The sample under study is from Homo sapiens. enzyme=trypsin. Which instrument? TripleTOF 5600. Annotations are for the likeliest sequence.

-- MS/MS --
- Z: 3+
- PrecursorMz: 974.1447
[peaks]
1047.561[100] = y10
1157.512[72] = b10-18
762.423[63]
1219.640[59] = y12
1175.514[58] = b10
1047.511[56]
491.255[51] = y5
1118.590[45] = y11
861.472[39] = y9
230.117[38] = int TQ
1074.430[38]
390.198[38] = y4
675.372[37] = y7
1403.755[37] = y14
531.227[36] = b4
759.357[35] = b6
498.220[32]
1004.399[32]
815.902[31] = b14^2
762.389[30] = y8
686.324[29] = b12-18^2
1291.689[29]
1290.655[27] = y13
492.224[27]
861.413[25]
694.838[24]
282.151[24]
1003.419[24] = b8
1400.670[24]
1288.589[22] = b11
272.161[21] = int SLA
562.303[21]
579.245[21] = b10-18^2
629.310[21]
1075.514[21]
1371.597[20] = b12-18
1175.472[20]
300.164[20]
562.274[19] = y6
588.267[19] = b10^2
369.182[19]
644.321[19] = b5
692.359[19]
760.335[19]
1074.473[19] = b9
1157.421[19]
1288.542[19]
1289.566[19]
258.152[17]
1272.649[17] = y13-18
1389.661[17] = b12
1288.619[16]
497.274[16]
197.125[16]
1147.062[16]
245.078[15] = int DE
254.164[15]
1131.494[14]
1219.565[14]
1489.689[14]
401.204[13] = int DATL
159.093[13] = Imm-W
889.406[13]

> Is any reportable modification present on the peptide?
None.

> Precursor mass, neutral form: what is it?
2919.412 Da, found by subtracting 1.00728 from the m/z and multiplying the difference by 3.

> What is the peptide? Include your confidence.
1) RMQDLDEDATLTQLATAWVSLATGGEK | 99%